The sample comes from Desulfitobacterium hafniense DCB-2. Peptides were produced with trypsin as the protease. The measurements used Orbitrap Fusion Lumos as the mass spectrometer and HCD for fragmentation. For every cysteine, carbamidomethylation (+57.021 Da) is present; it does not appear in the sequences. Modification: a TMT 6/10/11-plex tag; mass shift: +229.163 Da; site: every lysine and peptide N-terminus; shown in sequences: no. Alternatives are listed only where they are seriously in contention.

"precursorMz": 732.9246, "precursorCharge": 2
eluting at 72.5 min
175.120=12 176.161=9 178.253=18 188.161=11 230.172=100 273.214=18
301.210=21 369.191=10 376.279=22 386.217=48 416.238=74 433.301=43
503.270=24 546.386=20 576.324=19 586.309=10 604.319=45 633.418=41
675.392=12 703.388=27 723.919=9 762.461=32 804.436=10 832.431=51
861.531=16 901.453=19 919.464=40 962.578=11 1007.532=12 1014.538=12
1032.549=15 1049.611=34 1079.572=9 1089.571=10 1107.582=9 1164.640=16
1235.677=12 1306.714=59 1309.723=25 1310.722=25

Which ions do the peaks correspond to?
376.279 (y1 +K); 433.301 (y2 +G); 546.386 (y3 +L); 633.418 (y4 +S); 762.461 (y5 +E); 861.531 (y6 +V); 962.578 (y7 +T); 1049.611 (y8 +S); 1164.640 (y9 +D); 301.210 (b1 +A); 416.238 (b2 +D); 503.270 (b3 +S); 604.319 (b4 +T); 703.388 (b5 +V); 832.431 (b6 +E); 919.464 (b7 +S); 1032.549 (b8 +L); 1089.571 (b9 +G); 586.309 (b4-H2O); 901.453 (b7-H2O); 1014.538 (b8-H2O); 273.214 (a1); 576.324 (a4); 675.392 (a5); 804.436 (a6); 723.919 (precursor-H2O 2+); 230.172 (intact tag)

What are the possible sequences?
ADSTVESLGK - 99%

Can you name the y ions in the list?
y1, y2, y3, y4, y5, y6, y7, y8 and y9.